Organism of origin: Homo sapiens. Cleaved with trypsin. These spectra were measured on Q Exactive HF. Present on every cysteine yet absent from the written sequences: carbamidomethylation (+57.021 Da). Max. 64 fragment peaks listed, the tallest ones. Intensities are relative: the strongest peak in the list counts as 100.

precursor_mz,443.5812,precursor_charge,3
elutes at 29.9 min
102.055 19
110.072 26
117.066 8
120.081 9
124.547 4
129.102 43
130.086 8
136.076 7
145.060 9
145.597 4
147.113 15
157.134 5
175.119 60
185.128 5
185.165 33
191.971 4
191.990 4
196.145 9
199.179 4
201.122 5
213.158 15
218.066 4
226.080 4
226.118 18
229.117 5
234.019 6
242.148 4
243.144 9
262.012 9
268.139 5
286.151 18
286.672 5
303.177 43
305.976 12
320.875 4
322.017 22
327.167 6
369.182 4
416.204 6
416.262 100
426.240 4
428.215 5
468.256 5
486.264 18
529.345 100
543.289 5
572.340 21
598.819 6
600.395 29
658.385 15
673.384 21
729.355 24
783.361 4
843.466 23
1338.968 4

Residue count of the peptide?
A total of 12 residues.

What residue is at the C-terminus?
R, arginine.

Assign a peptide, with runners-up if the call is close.
#1 GSNKVNEALLQR: 0.99

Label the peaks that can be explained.
102.06 → Imm-E
117.07 → a2
145.06 → b2
157.13 → AL-CO internal
175.12 → y1
185.13 → AL internal
242.15 → LQ internal
243.14 → NK internal
286.15 → y2-NH3
303.18 → y2
416.26 → y3
428.22 → NEAL internal
468.26 → b5-H2O
486.26 → b5
529.35 → y4
729.36 → b7
783.36 → b8-NH3
843.47 → y7

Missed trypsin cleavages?
1 (after K4).